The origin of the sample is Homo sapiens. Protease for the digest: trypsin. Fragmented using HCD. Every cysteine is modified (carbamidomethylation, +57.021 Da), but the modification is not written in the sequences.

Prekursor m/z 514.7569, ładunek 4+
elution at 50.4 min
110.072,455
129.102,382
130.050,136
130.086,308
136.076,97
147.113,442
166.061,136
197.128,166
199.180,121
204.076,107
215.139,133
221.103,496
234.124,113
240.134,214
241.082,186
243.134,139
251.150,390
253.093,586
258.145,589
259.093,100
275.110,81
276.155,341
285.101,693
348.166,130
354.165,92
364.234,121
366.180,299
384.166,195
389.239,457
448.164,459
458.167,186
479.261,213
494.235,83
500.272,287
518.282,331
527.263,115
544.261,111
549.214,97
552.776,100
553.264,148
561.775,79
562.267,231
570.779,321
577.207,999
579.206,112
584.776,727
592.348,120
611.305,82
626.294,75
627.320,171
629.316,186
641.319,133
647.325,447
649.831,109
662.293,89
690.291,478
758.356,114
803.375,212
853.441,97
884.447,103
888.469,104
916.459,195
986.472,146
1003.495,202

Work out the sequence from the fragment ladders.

The precursor at m/z 514.7569, charge 4+, has a neutral mass of 2054.998 Da.

y ladder (C-terminus first), start = water + proton (19.018):
y1 147.113: +128.095 = K
y2 276.155: +129.042 = E
y3 389.239: +113.084 = L/I
y4 518.282: +129.043 = E
y5 647.325: +129.043 = E
y7 888.469: +241.144 = a gap that may be L/I + Q (this step gives no order)
y8 1003.495: +115.026 = D
The gap from the last y ion to the whole peptide (MH+) is 1052.51, which corresponds to a gap, left open

b-ion series, N-terminus onward, starting at 1.007 (a proton):
b2 285.101: +284.094 = a gap that may be H + M(+15.99) (this step gives no order)
b3 448.164: +163.063 = Y
b4 577.207: +129.043 = E
b5 690.291: +113.084 = L/I
b6 803.375: +113.084 = L/I
b7 916.459: +113.084 = L/I

Joining the ladders at b 916.459 and y 1003.495: 137.06 = H

From these steps alone: (284.094 Da)YELLLHD(241.144 Da)EELEK. Leu and Ile weigh the same, so both are written L.

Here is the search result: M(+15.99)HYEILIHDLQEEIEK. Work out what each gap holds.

The gap of 284.094 is M(+15.99)H, calculated 284.094.
The gap of 241.144 is LQ, calculated 241.143.
Whole peptide: calculated 2054.998 Da, measured 2054.998.

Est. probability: 99%
Peak annotations:
immonium H 110.072
y1-H2O 129.102
y1-NH3 130.086
immonium Y 136.076
y1 147.113
int(EI-CO) 215.139
b2-CH4SO 221.103
int(EE-H2O) 241.082
int(EI) 243.134
int(IH) 251.150
int(HD) 253.093
y2-H2O 258.145
int(EE) 259.093
y2 276.155
b2 285.101
int(LIH) 364.234
int(IHD) 366.180
b3-CH4SO 384.166
y3 389.239
b3 448.164
int(LIHD) 479.261
int(HDLQ) 494.235
y4-H2O 500.272
y4 518.282
b8++ 527.263
a4 549.214
y9-H2O++ 561.775
y9-NH3++ 562.267
y9++ 570.779
b4 577.207
b9++ 584.776
b5-CH4SO 626.294
y10++ 627.320
y5-H2O 629.316
b10++ 641.319
y5 647.325
a5 662.293
b5 690.291
y6-NH3 758.356
b6 803.375
y7 888.469
b7 916.459
y8-NH3 986.472
y8 1003.495